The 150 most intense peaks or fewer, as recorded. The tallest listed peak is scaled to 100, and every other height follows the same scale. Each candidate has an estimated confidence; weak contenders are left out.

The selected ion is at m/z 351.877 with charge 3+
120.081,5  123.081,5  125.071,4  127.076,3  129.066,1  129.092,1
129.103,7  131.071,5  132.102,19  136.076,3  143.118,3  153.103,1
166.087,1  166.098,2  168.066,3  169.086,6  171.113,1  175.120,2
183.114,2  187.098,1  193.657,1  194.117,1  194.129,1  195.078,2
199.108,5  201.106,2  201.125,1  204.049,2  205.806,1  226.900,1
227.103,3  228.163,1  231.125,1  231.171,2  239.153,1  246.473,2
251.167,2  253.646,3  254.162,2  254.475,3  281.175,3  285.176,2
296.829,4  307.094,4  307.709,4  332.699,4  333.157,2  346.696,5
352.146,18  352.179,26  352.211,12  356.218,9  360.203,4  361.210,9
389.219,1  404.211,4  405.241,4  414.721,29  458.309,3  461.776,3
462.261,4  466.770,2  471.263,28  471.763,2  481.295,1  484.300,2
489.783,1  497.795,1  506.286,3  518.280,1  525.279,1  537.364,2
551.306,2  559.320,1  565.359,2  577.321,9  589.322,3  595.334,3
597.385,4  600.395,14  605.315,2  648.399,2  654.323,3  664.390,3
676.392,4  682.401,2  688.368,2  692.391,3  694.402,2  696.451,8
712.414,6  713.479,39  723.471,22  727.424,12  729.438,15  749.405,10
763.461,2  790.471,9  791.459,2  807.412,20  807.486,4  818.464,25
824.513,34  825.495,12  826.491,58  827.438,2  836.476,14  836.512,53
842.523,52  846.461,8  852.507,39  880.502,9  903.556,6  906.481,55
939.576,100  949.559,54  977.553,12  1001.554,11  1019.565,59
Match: NPEVRRAVL (99%)
Modifications: none
Formula: C45H80N16O13
Calculated mass: 1052.6091 Da
Explained intensity: 25%
Cleavages seen: 7 of 8
From protein: Condensin complex subunit 3 (NCAPG, Q9BPX3)
Measured neutral mass: 1052.609 Da
Order not fixed by the main ion series: R6-A7
Identified fragments:
939.576,y8
842.523,y7
713.479,y6
824.513,y7-H2O
132.102,y1
825.495,y7-NH3
696.451,y6-NH3
307.709,y5^2
597.385,y5-NH3
461.776,y8-NH3^2
458.309,y4
195.078,b2-NH3
231.171,y2

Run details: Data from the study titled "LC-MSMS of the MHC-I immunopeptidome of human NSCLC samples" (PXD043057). This one is from Homo sapiens. Conditions of this sample: material: lung tumor tissue; clinical group: non-small cell lung carcinoma; extract: MHC class I immunoprecipitation (W6/32), eluted peptides. Data were acquired on peptides that had not been treated with a protease. What were the spectra measured on? orbitrap.